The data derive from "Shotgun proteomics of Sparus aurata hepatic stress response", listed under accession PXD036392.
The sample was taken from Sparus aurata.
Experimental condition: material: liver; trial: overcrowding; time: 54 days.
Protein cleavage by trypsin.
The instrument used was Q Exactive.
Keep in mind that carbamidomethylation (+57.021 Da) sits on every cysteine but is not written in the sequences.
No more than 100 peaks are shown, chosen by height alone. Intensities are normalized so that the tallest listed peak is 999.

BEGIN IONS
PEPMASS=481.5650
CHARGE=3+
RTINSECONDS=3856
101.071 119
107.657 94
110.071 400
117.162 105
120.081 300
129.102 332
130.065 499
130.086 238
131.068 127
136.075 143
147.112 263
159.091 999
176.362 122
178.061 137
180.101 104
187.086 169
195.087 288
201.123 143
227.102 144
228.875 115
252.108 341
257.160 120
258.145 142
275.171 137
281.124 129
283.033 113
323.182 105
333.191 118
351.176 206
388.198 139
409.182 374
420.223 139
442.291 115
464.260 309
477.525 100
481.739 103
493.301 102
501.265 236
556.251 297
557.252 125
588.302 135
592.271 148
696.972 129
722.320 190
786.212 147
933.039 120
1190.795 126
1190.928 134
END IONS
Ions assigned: y1 +K 147.112 | y2 +W 333.191 | y3 +S 420.223 | y5 +GD 592.271 | b2 +GH 195.087 | b3 +G 252.108 | b4 +V 351.176 | b5 +L 464.260 | y1-H2O 129.102 | y1-NH3 130.086 | a4 323.182 | immonium H 110.071 | immonium W 159.091
Peptide: GHGVLWSNGDSWK (99%)
Calculated monoisotopic mass: 1441.6739 Da
Share of listed intensity explained: 41%
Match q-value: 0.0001
Protein's organism: Sparus aurata
Observed mass: 1441.673 Da